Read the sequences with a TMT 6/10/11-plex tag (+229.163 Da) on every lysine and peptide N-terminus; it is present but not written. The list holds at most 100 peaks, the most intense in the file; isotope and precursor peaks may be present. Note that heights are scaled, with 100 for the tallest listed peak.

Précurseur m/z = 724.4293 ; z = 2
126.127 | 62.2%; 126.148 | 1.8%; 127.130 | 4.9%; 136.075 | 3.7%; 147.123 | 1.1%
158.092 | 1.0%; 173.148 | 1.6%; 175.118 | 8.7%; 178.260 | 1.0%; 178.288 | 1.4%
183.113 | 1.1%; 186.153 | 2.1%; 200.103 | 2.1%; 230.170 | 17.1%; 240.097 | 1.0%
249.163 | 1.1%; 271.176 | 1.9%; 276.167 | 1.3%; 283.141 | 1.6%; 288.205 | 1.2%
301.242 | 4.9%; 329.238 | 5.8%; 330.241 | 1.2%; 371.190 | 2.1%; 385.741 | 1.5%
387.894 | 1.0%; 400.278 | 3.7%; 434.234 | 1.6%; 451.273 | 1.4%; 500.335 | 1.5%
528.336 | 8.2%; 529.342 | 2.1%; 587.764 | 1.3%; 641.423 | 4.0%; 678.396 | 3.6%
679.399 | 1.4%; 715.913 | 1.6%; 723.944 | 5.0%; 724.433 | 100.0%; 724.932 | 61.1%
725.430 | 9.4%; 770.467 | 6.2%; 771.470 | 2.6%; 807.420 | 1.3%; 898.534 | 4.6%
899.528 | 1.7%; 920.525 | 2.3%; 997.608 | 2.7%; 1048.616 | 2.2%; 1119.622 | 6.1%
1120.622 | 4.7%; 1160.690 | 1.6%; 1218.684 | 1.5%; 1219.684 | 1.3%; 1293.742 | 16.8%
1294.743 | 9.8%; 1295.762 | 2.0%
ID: VAQLEQVYIR
ID confidence: 0.99
Modified residues: only the fixed ones
Elemental formula: C63[13C]4H111N16[15N]O18
Precursor mass error: +3.0 ppm
Share of listed intensity explained: 84%
Backbone bonds with an ion: 9 of 9
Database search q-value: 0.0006
Order not fixed by the main ion series: none
Assigned peaks:
| m/z | ion |
|---|---|
| 126.127 | reporter ion |
| 127.130 | reporter ion |
| 136.075 | Y immonium |
| 158.092 | y1-NH3 |
| 175.118 | y1 |
| 200.103 | int AQ |
| 230.170 | whole tag |
| 271.176 | y2-NH3 |
| 288.205 | y2 |
| 301.242 | a1 |
| 329.238 | b1 |
| 330.241 | b1 13C |
| 400.278 | b2 |
| 451.273 | y3 |
| 500.335 | a3 |
| 528.336 | b3 |
| 529.342 | b3 13C |
| 641.423 | b4 |
| 678.396 | y5 |
| 679.399 | y5 13C |
| 715.913 | parent-NH3++ |
| 724.433 | parent++ |
| 724.932 | parent++ 13C |
| 725.430 | parent++ 13C2 |
| 770.467 | b5 |
| 771.470 | b5 13C |
| 898.534 | b6 |
| 920.525 | y7 |
| 997.608 | b7 |
| 1119.622 | y9 |
| 1120.622 | y9 13C |

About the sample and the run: The study's record names Homo sapiens and Rattus norvegicus. The protease here was Arg-C. Fragment spectra were generated by HCD and measured on Orbitrap Fusion Lumos.